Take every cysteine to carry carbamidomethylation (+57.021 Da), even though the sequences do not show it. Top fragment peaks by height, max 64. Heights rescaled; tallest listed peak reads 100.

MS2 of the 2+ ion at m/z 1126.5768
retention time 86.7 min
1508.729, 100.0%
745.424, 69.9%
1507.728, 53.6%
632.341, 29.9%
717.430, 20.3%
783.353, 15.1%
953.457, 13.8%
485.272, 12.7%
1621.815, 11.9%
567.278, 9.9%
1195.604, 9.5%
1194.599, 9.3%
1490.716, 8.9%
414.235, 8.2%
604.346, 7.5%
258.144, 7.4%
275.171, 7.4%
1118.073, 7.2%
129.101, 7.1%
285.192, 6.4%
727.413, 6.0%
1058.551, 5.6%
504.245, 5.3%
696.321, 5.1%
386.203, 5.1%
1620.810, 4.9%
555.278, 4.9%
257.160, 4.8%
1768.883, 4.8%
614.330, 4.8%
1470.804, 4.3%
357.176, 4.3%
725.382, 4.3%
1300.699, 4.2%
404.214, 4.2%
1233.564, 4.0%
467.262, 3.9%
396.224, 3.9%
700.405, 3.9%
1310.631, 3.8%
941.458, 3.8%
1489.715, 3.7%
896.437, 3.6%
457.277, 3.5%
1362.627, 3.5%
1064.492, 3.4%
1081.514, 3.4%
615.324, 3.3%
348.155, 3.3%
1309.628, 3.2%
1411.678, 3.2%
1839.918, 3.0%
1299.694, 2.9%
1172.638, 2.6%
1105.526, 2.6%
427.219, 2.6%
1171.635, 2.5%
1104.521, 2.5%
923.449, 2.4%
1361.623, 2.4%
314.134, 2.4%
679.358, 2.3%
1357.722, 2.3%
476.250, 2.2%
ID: KGVEAFIPTDLQGLSEYEQK
Conf.: 0.99
Mods: none
Elemental formula: C101H158N24O34
Calculated mass: 2251.1372 Da
Intensity explained: 68%
Observed mass: 2251.139 Da
Residues the ladder does not order: K1-V3, P8-T9, Q19-K20
Peak identities: 129.101 [y1-H2O] | 257.160 [y2-H2O] | 258.144 [y2-NH3] | 275.171 [y2] | 285.192 [b3] | 314.134 [int(PTD)] | 348.155 [int(EAF)] | 357.176 [int(DLQ)] | 386.203 [y3-H2O] | 396.224 [b4-H2O] | 404.214 [y3] | 414.235 [b4] | 427.219 [int(IPTD)] | 457.277 [a5] | 467.262 [b5-H2O] | 485.272 [b5] | 555.278 [int(PTDLQ)] | 567.278 [y4] | 604.346 [a6] | 614.330 [b6-H2O] | 632.341 [b6] | 696.321 [y5] | 717.430 [a7] | 727.413 [b7-H2O] | 745.424 [b7] | 783.353 [y6] | 896.437 [y7] | 953.457 [y8] | 1058.551 [b10] | 1064.492 [y9-NH3] | 1081.514 [y9] | 1171.635 [b11] | 1172.638 [b11 13C] | 1194.599 [y10] | 1195.604 [y10 13C] | 1299.694 [b12] | 1300.699 [b12 13C] | 1309.628 [y11] | 1310.631 [y11 13C] | 1489.715 [y13-H2O] | 1507.728 [y13] | 1620.810 [y14]

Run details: Sampled organism(s): Lathyrus oleraceus. Proteins were cut into peptides with trypsin. Spectra from Orbitrap Eclipse.